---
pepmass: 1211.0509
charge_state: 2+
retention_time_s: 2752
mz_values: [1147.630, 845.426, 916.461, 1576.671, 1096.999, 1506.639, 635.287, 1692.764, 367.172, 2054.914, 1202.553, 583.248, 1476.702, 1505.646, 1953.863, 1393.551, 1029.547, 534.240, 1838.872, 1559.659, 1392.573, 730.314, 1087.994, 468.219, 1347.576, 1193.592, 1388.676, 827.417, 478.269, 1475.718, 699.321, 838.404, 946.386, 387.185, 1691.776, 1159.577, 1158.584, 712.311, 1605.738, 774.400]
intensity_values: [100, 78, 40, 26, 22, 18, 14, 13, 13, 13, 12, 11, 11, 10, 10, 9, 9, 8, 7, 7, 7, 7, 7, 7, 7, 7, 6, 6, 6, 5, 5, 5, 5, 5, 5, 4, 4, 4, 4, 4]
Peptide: TQHTDFSESTEEIAPLTEEEK, 0.99
Mods: none; Chemical formula: C102H157N25O43; Error: +0.2 ppm; Explained intensity: 65%; Bonds covered: 12 of 20; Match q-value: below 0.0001; Taxon: Sordaria macrospora; Residues whose order the peaks leave open: T1-H3, S7-E8, T10-E11, P15-L16, E18-K21
What each peak is: 534.240: y4 | 635.287: y5 | 845.426: y7 | 916.461: y8 | 1029.547: y9 | 1158.584: y10 | 1388.676: y12 | 1475.718: y13 | 1691.776: y15 | 1838.872: y16 | 1953.863: y17 | 2054.914: y18 | 367.172: b3 | 468.219: b4 | 583.248: b5 | 730.314: b6 | 946.386: b8 | 1392.573: b12 | 1505.646: b13 | 1576.671: b14 | 387.185: y3-H2O | 827.417: y7-H2O | 1087.994: y19-NH3²⁺ | 712.311: b6-H2O | 1559.659: b14-NH3 | 1202.553: precursor-NH3²⁺ | 699.321: int(PLTEEE) | 1159.577: y10+i | 1506.639: b13+i

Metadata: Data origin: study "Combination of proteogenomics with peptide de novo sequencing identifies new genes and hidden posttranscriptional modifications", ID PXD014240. Species sampled: Sordaria macrospora. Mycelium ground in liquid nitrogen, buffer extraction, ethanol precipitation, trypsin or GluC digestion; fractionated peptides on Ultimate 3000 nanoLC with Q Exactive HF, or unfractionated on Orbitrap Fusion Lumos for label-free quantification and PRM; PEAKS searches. Experimental condition: strain: R19027 (wild type); genotype: wild type; genome: PRJNA391581; material: mycelium; time: 7 days; medium: BMM liquid medium; method: trypsin digestion, pH 8. Proteolysis: trypsin.